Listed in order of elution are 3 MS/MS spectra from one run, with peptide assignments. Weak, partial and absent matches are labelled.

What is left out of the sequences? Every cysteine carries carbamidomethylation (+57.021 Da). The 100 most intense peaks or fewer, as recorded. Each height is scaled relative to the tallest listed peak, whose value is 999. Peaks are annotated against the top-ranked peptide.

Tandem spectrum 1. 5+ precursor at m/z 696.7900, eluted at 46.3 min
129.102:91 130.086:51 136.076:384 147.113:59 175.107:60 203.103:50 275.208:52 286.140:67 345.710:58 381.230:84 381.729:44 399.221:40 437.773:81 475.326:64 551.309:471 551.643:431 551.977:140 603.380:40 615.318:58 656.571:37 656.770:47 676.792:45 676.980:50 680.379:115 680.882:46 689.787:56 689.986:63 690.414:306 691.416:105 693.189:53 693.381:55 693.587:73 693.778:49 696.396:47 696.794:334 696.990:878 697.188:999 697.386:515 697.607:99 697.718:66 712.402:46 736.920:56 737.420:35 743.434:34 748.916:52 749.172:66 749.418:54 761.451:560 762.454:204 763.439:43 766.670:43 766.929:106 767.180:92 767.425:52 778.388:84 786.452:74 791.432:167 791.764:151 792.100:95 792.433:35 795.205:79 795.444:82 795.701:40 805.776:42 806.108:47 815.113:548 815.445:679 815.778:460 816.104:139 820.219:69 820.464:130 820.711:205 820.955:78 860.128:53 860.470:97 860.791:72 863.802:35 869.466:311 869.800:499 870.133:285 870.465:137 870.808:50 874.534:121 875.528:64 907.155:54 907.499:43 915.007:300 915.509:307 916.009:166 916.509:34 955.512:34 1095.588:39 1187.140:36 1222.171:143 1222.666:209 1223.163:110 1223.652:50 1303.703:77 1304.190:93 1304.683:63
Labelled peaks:
- b24³⁺ isotope, 815.45
- y7, 761.45
- b24³⁺, 815.11
- b25³⁺ isotope, 869.80
- y16³⁺, 551.31
- b24³⁺ 2nd isotope, 815.78
- y16³⁺ isotope, 551.64
- immonium Y, 136.08
- b25³⁺, 869.47
- b17²⁺ isotope, 915.51
- y6, 690.41
- b17²⁺, 915.01
- b25³⁺ 2nd isotope, 870.13
- b24²⁺ isotope, 1222.67
- y7 isotope, 762.45
- b23³⁺, 791.43
- b17²⁺ 2nd isotope, 916.01
- b23³⁺ isotope, 791.76
- b24²⁺, 1222.17
- y16³⁺ 2nd isotope, 551.98
- b25³⁺ 3rd isotope, 870.47
- y8, 874.53
- b12²⁺, 680.38
- b24²⁺ 2nd isotope, 1223.16
- y6 isotope, 691.42
- b23³⁺ 2nd isotope, 792.10
- y1-H2O, 129.10
- y7²⁺, 381.23
- y8²⁺, 437.77
- b25²⁺, 1303.70
- b14²⁺, 786.45
- p-NH3⁵⁺ isotope, 693.59
- b3-H2O, 286.14
- y4, 475.33
- a2, 175.11
- y1, 147.11
- y6²⁺, 345.71
- b13²⁺, 736.92
- p-NH3⁵⁺, 693.38
- b26³⁺, 907.16
- p-H2O⁵⁺, 693.19
- y2, 275.21
- y1-NH3, 130.09
- b2, 203.10
- b12²⁺ isotope, 680.88
- y7²⁺ isotope, 381.73
- b7, 763.44
- b4-H2O, 399.22
- y5, 603.38
- b23³⁺ 3rd isotope, 792.43
- b13²⁺ isotope, 737.42
- y7-H2O, 743.43
- b17²⁺ 3rd isotope, 916.51
Candidates, best first:
  TTTLAFKFRHGVIVAADSRATAGAYIASQTVKK [high]
Modifications: none
Intensity explained: 62%
From protein: Proteasome subunit beta type-5 (PSMB5, P28074)
Order taken from the database: T3-K7, F8-V12, A15-D17, S18-G23, T30-V31

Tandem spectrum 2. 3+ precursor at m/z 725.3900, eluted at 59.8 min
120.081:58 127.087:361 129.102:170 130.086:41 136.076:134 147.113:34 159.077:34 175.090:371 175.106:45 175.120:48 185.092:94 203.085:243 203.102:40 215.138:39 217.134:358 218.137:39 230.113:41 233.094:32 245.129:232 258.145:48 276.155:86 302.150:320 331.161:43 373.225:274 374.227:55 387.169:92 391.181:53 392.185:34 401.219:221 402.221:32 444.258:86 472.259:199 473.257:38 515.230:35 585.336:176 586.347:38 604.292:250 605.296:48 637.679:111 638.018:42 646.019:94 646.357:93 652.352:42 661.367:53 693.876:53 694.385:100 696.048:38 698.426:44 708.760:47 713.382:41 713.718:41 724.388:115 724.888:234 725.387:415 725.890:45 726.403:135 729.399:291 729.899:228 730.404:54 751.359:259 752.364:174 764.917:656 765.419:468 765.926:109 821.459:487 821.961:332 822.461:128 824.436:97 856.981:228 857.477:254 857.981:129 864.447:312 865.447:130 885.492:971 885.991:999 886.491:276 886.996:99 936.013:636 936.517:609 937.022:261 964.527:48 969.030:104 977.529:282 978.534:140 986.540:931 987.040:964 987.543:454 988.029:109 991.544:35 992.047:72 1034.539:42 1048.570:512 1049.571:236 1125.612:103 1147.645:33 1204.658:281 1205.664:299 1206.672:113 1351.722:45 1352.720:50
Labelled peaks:
- y16²⁺ isotope, 885.99
- y16²⁺, 885.49
- y18²⁺ isotope, 987.04
- y18²⁺, 986.54
- y13²⁺, 764.92
- y17²⁺, 936.01
- y17²⁺ isotope, 936.52
- y14²⁺, 821.46
- y13²⁺ isotope, 765.42
- y18²⁺ 2nd isotope, 987.54
- p³⁺, 725.39
- a2, 175.09
- y14²⁺ isotope, 821.96
- y12²⁺, 729.40
- y18-H2O²⁺, 977.53
- y16²⁺ 2nd isotope, 886.49
- y17²⁺ 2nd isotope, 937.02
- y15²⁺ isotope, 857.48
- b2, 203.09
- y12²⁺ isotope, 729.90
- y15²⁺, 856.98
- immonium Y, 136.08
- y15²⁺ 2nd isotope, 857.98
- y14²⁺ 2nd isotope, 822.46
- y13²⁺ 2nd isotope, 765.93
- y9-NH3, 1125.61
- y16²⁺ 3rd isotope, 887.00
- y6-NH3, 824.44
- internal TT-H2O, 185.09
- b4-H2O, 387.17
- immonium F, 120.08
- y12²⁺ 2nd isotope, 730.40
- y11²⁺, 693.88
- internal TTGA, 331.16
- internal TGA, 230.11
- internal TT, 203.10
- internal TI, 215.14
- b6-H2O, 515.23
- internal TG, 159.08
- internal MT, 233.09
Candidates, best first:
  AMTTGAIAAMLSTILYSRRF [fairly high]
Modifications: none
Intensity explained: 61%
From protein: Proteasome subunit beta type-1 (PSMB1, P20618)
Order taken from the database: A1-M2, M10-F20

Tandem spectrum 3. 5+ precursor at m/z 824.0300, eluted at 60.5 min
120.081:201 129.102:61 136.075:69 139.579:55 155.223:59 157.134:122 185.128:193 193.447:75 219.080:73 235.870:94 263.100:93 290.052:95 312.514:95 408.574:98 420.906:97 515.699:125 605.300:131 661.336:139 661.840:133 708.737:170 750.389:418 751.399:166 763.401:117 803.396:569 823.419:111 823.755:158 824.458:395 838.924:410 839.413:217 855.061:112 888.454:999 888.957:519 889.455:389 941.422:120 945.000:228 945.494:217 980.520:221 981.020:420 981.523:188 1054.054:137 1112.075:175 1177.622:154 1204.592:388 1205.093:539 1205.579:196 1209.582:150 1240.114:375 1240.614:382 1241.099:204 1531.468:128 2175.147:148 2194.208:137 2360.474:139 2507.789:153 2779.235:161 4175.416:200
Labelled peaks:
- y16²⁺, 888.45
- y14²⁺, 803.40
- y22²⁺ isotope, 1205.09
- y16²⁺ isotope, 888.96
- y18²⁺ isotope, 981.02
- b6, 750.39
- y15²⁺, 838.92
- y16²⁺ 2nd isotope, 889.46
- y22²⁺, 1204.59
- y23²⁺ isotope, 1240.61
- y23²⁺, 1240.11
- y17²⁺, 945.00
- y18²⁺, 980.52
- y17²⁺ isotope, 945.49
- immonium F, 120.08
- internal LA, 185.13
- y18²⁺ 2nd isotope, 981.52
- b6 isotope, 751.40
- b11-NH3, 1209.58
- b12-H2O²⁺, 661.34
- y19²⁺, 1054.05
- b12-H2O²⁺ isotope, 661.84
- b11-NH3²⁺, 605.30
- internal LA-CO, 157.13
- internal DF, 263.10
- immonium Y, 136.08
Candidates, best first:
  RFSPYVFNGGTILAIAGEDFAIVASDTRLSEGFSIHTR picked at isotope +1 [low]
  RFSPYVFN(+0.98)GGTILAIAGEDFAIVASDTRLSEGFSIHTR [very low]
Deamidation and a 13C precursor both add about 1 Da.

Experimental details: The sample analysed here came from Homo sapiens. The spectra were recorded with HCD fragmentation.